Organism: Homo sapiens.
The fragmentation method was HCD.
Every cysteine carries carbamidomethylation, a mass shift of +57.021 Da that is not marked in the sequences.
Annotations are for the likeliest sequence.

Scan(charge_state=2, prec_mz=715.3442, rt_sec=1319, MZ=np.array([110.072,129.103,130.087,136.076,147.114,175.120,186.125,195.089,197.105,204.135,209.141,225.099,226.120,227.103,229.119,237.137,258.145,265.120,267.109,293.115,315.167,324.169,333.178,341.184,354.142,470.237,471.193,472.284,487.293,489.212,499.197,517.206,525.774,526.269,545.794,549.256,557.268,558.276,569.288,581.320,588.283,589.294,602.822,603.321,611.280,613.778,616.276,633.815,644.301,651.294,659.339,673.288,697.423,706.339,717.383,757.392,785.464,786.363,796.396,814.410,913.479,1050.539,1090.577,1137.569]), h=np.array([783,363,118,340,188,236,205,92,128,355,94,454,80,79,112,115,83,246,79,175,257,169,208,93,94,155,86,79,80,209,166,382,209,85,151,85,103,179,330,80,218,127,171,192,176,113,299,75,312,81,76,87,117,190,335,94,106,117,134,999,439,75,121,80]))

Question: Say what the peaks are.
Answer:
- y1 +K, 147.114
- y2 +G, 204.135
- y3 +E, 333.178
- y4 +H, 470.237
- y5 +S, 557.268
- y6 +S, 644.301
- y7 +I, 757.392
- y8 +G, 814.410
- y9 +V, 913.479
- y10 +H, 1050.539
- y10²⁺, 525.774
- y11 +S, 1137.569
- y11²⁺, 569.288
- y12²⁺ +E, 633.815
- b2 +YE, 293.115
- b4 +SH, 517.206
- b5 +V, 616.276
- b10²⁺, 549.256
- b11²⁺ +E, 613.778
- y1-H2O, 129.103
- y1-NH3, 130.087
- y2-H2O, 186.125
- y3-H2O, 315.167
- y8-H2O, 796.396
- b4-H2O, 499.197
- a2, 265.120
- a4, 489.212
- a5, 588.283
- parent-H2O²⁺, 706.339
- int SH-CO, 197.105
- int HV-CO, 209.141
- int SH, 225.099
- int HV, 237.137
- int GIS, 258.145
- int HE, 267.109
- int SHV, 324.169
- int ESH, 354.142
- Imm-H, 110.072
- Imm-Y, 136.076

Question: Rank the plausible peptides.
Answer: YESHVGISSHEGK
Probability: 0.99
Other possibilities: none

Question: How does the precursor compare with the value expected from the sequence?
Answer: Expected m/z 715.3390; deviation +7.3 ppm.

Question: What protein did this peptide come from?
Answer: 1,4-alpha-glucan-branching enzyme (GBE1, Q04446), residues 200 to 212.

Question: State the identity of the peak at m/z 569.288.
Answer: What appears at m/z 569.288 is y11²⁺, namely the last 11 residues (SHVGISSHEGK), charge 2+.